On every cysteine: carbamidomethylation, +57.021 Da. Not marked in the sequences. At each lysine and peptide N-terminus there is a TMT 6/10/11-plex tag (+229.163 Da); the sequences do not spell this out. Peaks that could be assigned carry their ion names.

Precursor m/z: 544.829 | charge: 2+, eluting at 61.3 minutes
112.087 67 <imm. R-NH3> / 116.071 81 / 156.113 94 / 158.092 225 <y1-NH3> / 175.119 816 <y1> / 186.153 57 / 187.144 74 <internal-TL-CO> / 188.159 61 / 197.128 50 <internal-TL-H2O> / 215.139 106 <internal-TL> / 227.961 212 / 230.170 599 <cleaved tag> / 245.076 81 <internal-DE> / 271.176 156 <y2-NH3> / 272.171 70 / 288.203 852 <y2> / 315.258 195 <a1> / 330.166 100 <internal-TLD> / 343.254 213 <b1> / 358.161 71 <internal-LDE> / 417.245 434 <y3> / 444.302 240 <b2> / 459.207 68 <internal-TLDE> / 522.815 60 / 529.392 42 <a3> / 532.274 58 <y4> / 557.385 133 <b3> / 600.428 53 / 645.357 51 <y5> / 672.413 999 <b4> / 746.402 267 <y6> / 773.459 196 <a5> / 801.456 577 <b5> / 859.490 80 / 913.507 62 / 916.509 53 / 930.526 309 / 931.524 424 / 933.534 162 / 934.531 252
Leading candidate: ITLDEIR
Probability: 99%
Modifications: only the fixed ones
Chemical formula: C45[13C]4H86N11[15N]O15
Calculated monoisotopic mass: 1087.6440 Da
Share of listed intensity explained: 77%
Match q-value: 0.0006
From protein: Glutamate synthase [NADH] (Glts, M9NFH8)
Organism: Drosophila melanogaster
Neutral mass: 1087.643 Da

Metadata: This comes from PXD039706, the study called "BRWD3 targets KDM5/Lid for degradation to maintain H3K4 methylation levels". The sample was sourced from Drosophila melanogaster. Experimental condition: material: embryos; time: 18-24 h after egg laying; extract: anti-HA immunoprecipitation; mixed conditions: BRWD3-HA IP and Oregon-R control IP, 3 replicates each. Proteins were proteolysed with trypsin. The spectra come from Orbitrap Fusion, and fragmentation was by HCD.